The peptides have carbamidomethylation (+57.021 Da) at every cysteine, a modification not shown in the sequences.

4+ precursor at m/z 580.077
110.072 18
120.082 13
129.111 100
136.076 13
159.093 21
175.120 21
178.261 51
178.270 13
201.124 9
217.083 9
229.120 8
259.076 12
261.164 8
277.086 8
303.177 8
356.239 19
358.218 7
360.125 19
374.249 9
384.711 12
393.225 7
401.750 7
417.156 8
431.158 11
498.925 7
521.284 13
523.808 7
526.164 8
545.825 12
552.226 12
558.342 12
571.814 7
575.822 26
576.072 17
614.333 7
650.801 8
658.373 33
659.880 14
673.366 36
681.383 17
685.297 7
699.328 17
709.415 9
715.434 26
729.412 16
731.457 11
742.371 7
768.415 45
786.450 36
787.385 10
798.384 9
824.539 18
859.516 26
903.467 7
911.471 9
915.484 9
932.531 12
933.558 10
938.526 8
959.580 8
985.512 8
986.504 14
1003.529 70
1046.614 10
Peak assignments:
* 110.072 = imm H
* 120.082 = imm F
* 175.120 = y1
* 393.225 = y3
* 521.284 = y4
* 545.825 = b9 2+
* 575.822 = prec-NH3 4+
* 576.072 = prec-NH3 4+ 13C
* 614.333 = y10 2+
* 659.880 = b11 2+
* 709.415 = b12 2+
* 787.385 = y6
* 824.539 = b7
* 911.471 = y15 2+
ID: RLLITLNHEVEVLEHQFAR (99%)
Theoretical neutral mass: 2316.2702 Da
Bonds covered: 9 of 18
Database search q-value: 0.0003
Taxon: Rhizobium etli
Neutral mass: 2316.279 Da

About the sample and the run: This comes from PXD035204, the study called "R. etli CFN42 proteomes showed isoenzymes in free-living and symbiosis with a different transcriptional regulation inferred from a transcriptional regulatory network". Species sampled: Rhizobium etli CFN 42. The sample: strain: CFN42; material: bacteroids from root nodules; setting: symbiosis with Phaseolus vulgaris; time: 18 days post-inoculation. Protein digestion was performed with trypsin. Which instrument and fragmentation? LTQ and HCD.